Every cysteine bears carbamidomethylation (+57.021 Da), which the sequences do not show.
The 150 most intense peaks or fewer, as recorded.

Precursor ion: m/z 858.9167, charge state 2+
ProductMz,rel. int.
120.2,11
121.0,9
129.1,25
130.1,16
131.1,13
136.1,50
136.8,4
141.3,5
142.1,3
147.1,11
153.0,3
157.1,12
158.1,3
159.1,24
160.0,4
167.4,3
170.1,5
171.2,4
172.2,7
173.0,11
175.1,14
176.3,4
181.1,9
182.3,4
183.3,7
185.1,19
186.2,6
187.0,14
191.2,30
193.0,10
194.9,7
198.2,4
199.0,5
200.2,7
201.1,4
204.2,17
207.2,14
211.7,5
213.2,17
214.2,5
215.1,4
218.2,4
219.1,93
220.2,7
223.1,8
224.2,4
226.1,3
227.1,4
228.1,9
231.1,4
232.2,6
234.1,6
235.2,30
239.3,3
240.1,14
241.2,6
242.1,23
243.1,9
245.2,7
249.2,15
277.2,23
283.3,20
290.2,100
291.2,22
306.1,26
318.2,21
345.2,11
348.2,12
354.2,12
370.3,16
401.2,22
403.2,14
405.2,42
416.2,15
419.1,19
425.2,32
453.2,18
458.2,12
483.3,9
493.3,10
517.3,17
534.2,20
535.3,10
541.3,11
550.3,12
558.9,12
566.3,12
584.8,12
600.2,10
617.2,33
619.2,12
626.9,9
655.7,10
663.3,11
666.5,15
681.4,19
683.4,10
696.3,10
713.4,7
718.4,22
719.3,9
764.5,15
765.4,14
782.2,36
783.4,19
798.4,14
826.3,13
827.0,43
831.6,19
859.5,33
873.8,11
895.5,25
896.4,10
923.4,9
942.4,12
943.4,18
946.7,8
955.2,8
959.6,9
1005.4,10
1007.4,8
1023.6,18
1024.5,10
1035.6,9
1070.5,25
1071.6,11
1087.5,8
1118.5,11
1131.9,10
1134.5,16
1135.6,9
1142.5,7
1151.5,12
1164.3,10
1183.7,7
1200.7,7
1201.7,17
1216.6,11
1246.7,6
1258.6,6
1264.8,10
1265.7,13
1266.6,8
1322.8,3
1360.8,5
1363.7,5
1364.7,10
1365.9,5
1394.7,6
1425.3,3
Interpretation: FAAYLQQLTM[+15.9949]ESNGK
Match confidence: near certain, 99%
Monoisotopic mass: 1715.8189 Da
Explained intensity: 34%
Bond coverage: 13 of 14
Measured neutral mass: 1715.819 Da
Order not shown by the fragments: F1-A2
Peak annotations:
290.2,b(3)
219.1,b(2)
136.1,immonium Y
405.2,y(4)
782.2,y(7)
425.2,a(4)
191.2,a(2)
129.1,y(1)-H2O
895.5,y(8)
318.2,y(3)
534.2,y(5)
681.4,y(6)
783.4,y(7) M+1
1023.6,y(9)
453.2,b(4)
204.2,y(2)
1134.5,y(10)-NH3
666.5,a(6)
1151.5,y(10)
566.3,b(5)
147.1,y(1)
663.3,y(6)-H2O
896.4,y(8) M+1
1264.8,y(11)
1024.5,y(9) M+1
1135.6,y(10)-NH3 M+1
1183.7,b(10)
1246.7,y(11)-H2O

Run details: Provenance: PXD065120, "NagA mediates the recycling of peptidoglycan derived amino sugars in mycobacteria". Origin (species): Mycolicibacterium smegmatis. The peptides result from digestion with trypsin. The instrument was Orbitrap Fusion. Fragment tolerance: 0.5 m/z.